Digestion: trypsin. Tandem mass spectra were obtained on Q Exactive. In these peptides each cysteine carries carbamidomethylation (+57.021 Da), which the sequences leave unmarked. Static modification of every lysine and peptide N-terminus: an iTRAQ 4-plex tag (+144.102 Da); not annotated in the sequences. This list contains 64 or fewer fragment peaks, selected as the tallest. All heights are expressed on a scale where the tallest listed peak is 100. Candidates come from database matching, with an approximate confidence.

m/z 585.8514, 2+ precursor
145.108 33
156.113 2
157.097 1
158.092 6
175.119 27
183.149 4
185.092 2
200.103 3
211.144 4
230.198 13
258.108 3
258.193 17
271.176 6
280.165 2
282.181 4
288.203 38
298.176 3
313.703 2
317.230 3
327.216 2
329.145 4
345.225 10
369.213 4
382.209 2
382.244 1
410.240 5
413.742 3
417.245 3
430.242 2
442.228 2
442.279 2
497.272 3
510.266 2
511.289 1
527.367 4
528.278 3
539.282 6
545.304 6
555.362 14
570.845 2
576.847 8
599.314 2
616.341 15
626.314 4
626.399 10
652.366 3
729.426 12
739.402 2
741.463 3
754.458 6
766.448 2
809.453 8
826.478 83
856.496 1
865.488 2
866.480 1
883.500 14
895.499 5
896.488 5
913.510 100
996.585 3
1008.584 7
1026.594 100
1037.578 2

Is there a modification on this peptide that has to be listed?
No, nothing to report.

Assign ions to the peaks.
175.119 is y(1) | 288.203 is y(2) | 417.245 is y(3) | 545.304 is y(4) | 616.341 is y(5) | 729.426 is y(6) | 826.478 is y(7) | 413.742 is y(7)^2 | 913.510 is y(8) | 258.193 is b(1) | 345.225 is b(2) | 442.279 is b(3) | 555.362 is b(4) | 626.399 is b(5) | 754.458 is b(6) | 883.500 is b(7) | 996.585 is b(8) | 158.092 is y(1)-17 | 271.176 is y(2)-17 | 528.278 is y(4)-17 | 599.314 is y(5)-17 | 809.453 is y(7)-17 | 895.499 is y(8)-18 | 896.488 is y(8)-17 | 327.216 is b(2)-18 | 865.488 is b(7)-18 | 866.480 is b(7)-17 | 230.198 is a(1) | 317.230 is a(2) | 527.367 is a(4) | 576.847 is p-18^2 | 157.097 is int. SP-28 | 183.149 is int. PL-28 | 185.092 is int. SP | 200.103 is int. AQ | 211.144 is int. PL | 258.108 is int. QE | 280.165 is int. SPL-18 | 282.181 is int. PLA | 298.176 is int. SPL | 329.145 is int. AQE | 369.213 is int. SPLA | 410.240 is int. PLAQ | 442.228 is int. LAQE | 539.282 is int. PLAQE | 652.366 is int. PLAQEL | 145.108 is intact tag

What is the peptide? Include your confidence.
{"LSPLAQELR": "99%"}

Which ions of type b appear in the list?
b1, b2, b3, b4, b5, b6, b7 and b8.

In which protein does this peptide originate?
Apolipoprotein A-I (APOA1, P15497, Bos taurus), residues 164 to 172.

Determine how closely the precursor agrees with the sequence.
Calculation gives m/z 585.8518, hence an error of -0.6 ppm.